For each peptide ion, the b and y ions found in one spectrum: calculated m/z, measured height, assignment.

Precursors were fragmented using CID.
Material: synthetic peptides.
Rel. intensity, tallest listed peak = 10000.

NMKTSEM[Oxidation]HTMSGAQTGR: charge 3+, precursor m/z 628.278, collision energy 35
-----
ion at 175.119, 24 [y1]
ion at 231.127, 29 [y4²⁺]
ion at 232.140, 771 [y2]
ion at 238.120, 154 [b4²⁺]
ion at 246.091, 1333 [b2]
ion at 295.156, 191 [y6²⁺]
ion at 333.188, 702 [y3]
ion at 338.672, 255 [y7²⁺]
ion at 346.158, 121 [b6²⁺]
ion at 374.186, 585 [b3]
ion at 404.193, 207 [y8²⁺]
ion at 419.675, 93 [b7²⁺]
ion at 461.247, 1158 [y4]
ion at 475.233, 1198 [b4]
ion at 488.205, 2031 [b8²⁺]
ion at 523.246, 1692 [y10²⁺]
ion at 532.284, 1494 [y5]
ion at 538.729, 5508 [b9²⁺]
ion at 562.265, 734 [b5]
ion at 589.305, 4253 [y6]
ion at 596.763, 8506 [y11²⁺]
ion at 604.249, 3005 [b10²⁺]
ion at 647.765, 989 [b11²⁺]
ion at 661.285, 851 [y12²⁺]
ion at 676.276, 7051 [b12²⁺]
ion at 676.337, 7051 [y7]
ion at 691.308, 2898 [b6]
ion at 704.801, 1669 [y13²⁺]
ion at 711.794, 616 [b13²⁺]
ion at 755.325, 10000 [y14²⁺]
ion at 775.823, 777 [b14²⁺]
ion at 807.378, 6504 [y8]
ion at 819.372, 7051 [y15²⁺]
ion at 826.347, 951 [b15²⁺]
ion at 838.343, 679 [b7]
ion at 884.892, 495 [y16²⁺]
ion at 908.425, 3450 [y9]
ion at 975.402, 725 [b8]
ion at 1045.484, 530 [y10]
ion at 1076.450, 206 [b9]
ion at 1207.490, 30 [b10]
ion at 1509.642, 20 [y14]
-----

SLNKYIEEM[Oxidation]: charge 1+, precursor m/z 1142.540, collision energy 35
-----
ion at 424.138, 89 [y3]
ion at 443.261, 1798 [b4]
ion at 537.222, 399 [y4]
ion at 606.325, 5737 [b5]
ion at 700.286, 1235 [y5]
ion at 719.409, 9297 [b6]
ion at 828.381, 2017 [y6]
ion at 848.451, 6367 [b7]
ion at 942.424, 2886 [y7]
ion at 977.494, 10000 [b8]
ion at 1055.508, 44 [y8]
-----

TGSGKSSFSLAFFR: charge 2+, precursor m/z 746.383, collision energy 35
-----
ion at 246.108, 62 [b3]
ion at 303.130, 271 [b4]
ion at 303.148, 271 [b7²⁺]
ion at 322.187, 518 [y2]
ion at 431.225, 1055 [b5]
ion at 444.242, 7 [y7²⁺]
ion at 469.256, 1383 [y3]
ion at 512.259, 25 [b11²⁺]
ion at 518.257, 772 [b6]
ion at 531.274, 69 [y9²⁺]
ion at 540.293, 1797 [y4]
ion at 585.793, 126 [b12²⁺]
ion at 595.322, 1158 [y10²⁺]
ion at 605.289, 429 [b7]
ion at 653.377, 969 [y5]
ion at 659.327, 100 [b13²⁺]
ion at 667.349, 1919 [y12²⁺]
ion at 695.859, 1129 [y13²⁺]
ion at 740.409, 2534 [y6]
ion at 752.357, 116 [b8]
ion at 839.389, 261 [b9]
ion at 887.477, 2107 [y7]
ion at 952.473, 571 [b10]
ion at 974.509, 4360 [y8]
ion at 1023.511, 732 [b11]
ion at 1061.542, 10000 [y9]
ion at 1170.579, 445 [b12]
ion at 1189.636, 410 [y10]
ion at 1246.658, 228 [y11]
ion at 1317.647, 379 [b13]
ion at 1333.690, 64 [y12]
ion at 1390.711, 8 [y13]
-----

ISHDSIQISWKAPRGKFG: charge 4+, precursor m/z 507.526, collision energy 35
-----
ion at 201.123, 757 [b2]
ion at 221.131, 83 [y6³⁺]
ion at 223.108, 345 [y2]
ion at 227.108, 362 [b4²⁺]
ion at 244.810, 115 [y7³⁺]
ion at 287.508, 253 [y8³⁺]
ion at 327.166, 1785 [b6²⁺]
ion at 331.193, 333 [y6²⁺]
ion at 338.182, 657 [b3]
ion at 349.535, 525 [y9³⁺]
ion at 351.203, 317 [y3]
ion at 366.711, 1898 [y7²⁺]
ion at 378.545, 2551 [y10³⁺]
ion at 391.196, 1646 [b7²⁺]
ion at 408.224, 972 [y4]
ion at 416.240, 1758 [y11³⁺]
ion at 430.759, 2791 [y8²⁺]
ion at 447.738, 993 [b8²⁺]
ion at 453.209, 6133 [b4]
ion at 456.242, 1644 [b12³⁺]
ion at 458.926, 3345 [y12³⁺]
ion at 491.254, 2076 [b9²⁺]
ion at 523.798, 2186 [y9²⁺]
ion at 525.632, 996 [y14³⁺]
ion at 540.241, 1018 [b5]
ion at 540.627, 1018 [b14³⁺]
ion at 559.634, 740 [b15³⁺]
ion at 563.974, 5908 [y15³⁺]
ion at 564.325, 5908 [y5]
ion at 567.314, 6929 [y10²⁺]
ion at 584.293, 419 [b10²⁺]
ion at 602.332, 861 [b16³⁺]
ion at 609.660, 6597 [y16³⁺]
ion at 623.856, 10000 [y11²⁺]
ion at 638.671, 8608 [y17³⁺]
ion at 648.341, 764 [b11²⁺]
ion at 651.355, 1241 [b17³⁺]
ion at 653.325, 1522 [b6]
ion at 661.378, 875 [y6]
ion at 687.886, 1729 [y12²⁺]
ion at 732.386, 1241 [b13²⁺]
ion at 732.415, 1241 [y7]
ion at 744.428, 262 [y13²⁺]
ion at 781.384, 2236 [b7]
ion at 787.944, 341 [y14²⁺]
ion at 810.436, 67 [b14²⁺]
ion at 845.457, 667 [y15²⁺]
ion at 860.510, 410 [y8]
ion at 894.468, 218 [b8]
ion at 981.500, 140 [b9]
ion at 1046.589, 51 [y9]
ion at 1167.579, 33 [b10]
-----